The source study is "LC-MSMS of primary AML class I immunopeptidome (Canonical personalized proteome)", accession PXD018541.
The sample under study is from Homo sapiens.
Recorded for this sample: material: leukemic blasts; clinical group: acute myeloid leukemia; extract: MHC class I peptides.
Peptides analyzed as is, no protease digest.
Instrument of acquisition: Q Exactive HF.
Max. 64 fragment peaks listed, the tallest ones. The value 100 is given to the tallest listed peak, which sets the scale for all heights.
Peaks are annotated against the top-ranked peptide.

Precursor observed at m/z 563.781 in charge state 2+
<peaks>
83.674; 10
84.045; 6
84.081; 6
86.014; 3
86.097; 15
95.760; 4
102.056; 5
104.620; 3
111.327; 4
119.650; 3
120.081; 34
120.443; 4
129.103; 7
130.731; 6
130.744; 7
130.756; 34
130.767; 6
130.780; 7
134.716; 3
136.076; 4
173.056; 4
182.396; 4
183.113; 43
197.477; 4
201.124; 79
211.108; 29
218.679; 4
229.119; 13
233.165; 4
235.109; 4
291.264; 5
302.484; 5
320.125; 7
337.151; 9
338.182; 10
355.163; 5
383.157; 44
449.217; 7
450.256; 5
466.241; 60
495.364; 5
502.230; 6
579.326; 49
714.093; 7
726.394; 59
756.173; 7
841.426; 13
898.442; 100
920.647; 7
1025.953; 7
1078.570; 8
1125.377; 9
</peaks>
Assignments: 84.045 [imm E-H2O]; 86.097 [imm L/I]; 102.056 [a1]; 120.081 [imm F]; 136.076 [imm Y]; 173.056 [internal-GD]; 201.124 [a2]; 211.108 [b2-H2O]; 229.119 [b2]; 320.125 [internal-GDF]; 338.182 [y2]; 383.157 [b4-H2O]; 449.217 [y3-NH3]; 466.241 [y3]; 579.326 [y4]; 726.394 [y5]; 841.426 [y6]; 898.442 [y7]
Putative peptide: EVGDFIQRY (confidence 0.99)
PTMs: none
Chemical formula: C51H75N13O16
Calculated monoisotopic mass: 1125.5455 Da
Matched intensity: 68%
Cleavages seen: 6 of 8
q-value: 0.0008
Protein match: Chromodomain-helicase-DNA-binding protein 1-like (CHD1L, Q86WJ1)
Position in protein: 229-237
Organism: Homo sapiens